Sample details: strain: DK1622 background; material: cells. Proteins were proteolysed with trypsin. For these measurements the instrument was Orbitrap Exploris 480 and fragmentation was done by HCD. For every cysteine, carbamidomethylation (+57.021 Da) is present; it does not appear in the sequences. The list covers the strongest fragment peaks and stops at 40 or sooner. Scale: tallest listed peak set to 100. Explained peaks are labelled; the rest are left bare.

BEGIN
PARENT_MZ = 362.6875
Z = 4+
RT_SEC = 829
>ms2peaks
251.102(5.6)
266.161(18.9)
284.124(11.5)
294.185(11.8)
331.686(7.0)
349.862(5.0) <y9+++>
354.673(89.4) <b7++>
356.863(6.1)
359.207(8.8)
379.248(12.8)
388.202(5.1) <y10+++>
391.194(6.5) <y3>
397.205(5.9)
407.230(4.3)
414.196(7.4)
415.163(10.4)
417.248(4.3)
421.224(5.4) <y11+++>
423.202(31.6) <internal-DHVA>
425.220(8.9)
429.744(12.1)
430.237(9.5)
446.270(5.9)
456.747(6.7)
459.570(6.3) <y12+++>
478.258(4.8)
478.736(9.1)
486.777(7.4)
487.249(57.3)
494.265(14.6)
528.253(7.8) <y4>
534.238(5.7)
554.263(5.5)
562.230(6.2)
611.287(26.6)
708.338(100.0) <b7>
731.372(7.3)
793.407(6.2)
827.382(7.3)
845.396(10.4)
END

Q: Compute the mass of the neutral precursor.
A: (m/z − 1.00728) × 4 = 1446.721 Da.

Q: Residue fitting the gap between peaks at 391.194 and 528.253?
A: Difference 137.059, in line with histidine (H) (residue mass 137.059).

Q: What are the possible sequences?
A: ADVDHVAVLHSER
Confidence: 99%
Competing matches: n/a
Probable co-eluting peptide: IKHPGEMFK, charge 3, m/z 362.86; its peaks: b3 379.248, y3 425.220, y4 554.263, y5 611.287, b7 793.407, y7 845.396